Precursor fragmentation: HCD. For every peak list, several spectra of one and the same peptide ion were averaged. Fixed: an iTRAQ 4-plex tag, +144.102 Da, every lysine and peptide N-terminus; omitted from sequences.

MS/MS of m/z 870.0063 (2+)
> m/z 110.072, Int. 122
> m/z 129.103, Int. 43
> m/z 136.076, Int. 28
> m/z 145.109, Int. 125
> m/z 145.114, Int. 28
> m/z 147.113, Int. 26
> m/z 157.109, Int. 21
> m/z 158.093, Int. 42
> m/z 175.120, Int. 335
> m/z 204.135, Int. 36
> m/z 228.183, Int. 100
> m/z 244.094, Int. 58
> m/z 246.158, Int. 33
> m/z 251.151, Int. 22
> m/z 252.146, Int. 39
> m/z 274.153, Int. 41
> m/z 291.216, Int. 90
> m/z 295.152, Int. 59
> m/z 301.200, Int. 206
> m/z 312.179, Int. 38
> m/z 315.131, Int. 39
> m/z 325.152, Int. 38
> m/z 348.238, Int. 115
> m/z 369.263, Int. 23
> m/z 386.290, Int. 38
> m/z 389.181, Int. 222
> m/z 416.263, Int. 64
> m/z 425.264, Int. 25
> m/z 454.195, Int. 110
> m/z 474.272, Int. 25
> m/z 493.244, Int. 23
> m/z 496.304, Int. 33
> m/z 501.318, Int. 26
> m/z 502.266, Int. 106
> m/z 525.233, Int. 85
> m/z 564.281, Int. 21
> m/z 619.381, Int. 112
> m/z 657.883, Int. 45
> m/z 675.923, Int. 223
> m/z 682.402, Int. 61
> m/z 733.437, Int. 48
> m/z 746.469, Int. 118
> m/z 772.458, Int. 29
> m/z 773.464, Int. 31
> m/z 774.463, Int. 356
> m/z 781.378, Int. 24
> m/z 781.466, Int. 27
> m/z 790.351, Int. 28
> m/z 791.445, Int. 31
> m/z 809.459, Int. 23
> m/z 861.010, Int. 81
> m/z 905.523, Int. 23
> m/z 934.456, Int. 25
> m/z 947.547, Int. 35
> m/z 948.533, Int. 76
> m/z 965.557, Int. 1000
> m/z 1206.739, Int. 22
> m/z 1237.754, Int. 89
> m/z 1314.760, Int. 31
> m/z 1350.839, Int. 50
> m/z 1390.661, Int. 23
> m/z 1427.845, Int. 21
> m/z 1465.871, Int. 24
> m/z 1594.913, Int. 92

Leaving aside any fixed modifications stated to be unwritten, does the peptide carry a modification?
No modification to report.

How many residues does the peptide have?
The peptide has 13 residues.

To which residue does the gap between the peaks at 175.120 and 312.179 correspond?
The distance between the peaks is 137.059, which fits the residue mass of histidine (H), 137.059.

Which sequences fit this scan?
EDLKPSVSVALHR
P(correct): 0.99

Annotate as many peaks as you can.
immonium H 110.072 | intact tag 145.109 | y1-H2O 157.109 | y1-NH3 158.093 | y1 175.120 | a1 246.158 | int(LH) 251.151 | b1 274.153 | y2-NH3 295.152 | y2 312.179 | int(LK) 386.290 | b2 389.181 | y3 425.264 | a3 474.272 | y4 496.304 | int(DLK) 501.318 | b3 502.266 | y10²⁺ 619.381 | b10²⁺ 657.883 | y11²⁺ 675.923 | y6 682.402 | y12²⁺ 733.437 | a4 746.469 | b4 774.463 | y7 781.466 | parent-H2O²⁺ 861.010 | y9-H2O 947.547 | y9-NH3 948.533 | y9 965.557 | y10 1237.754 | b10 1314.760 | y11 1350.839 | b11 1427.845 | y12 1465.871

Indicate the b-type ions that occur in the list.
b1, b2, b3, b4, b10 and b11.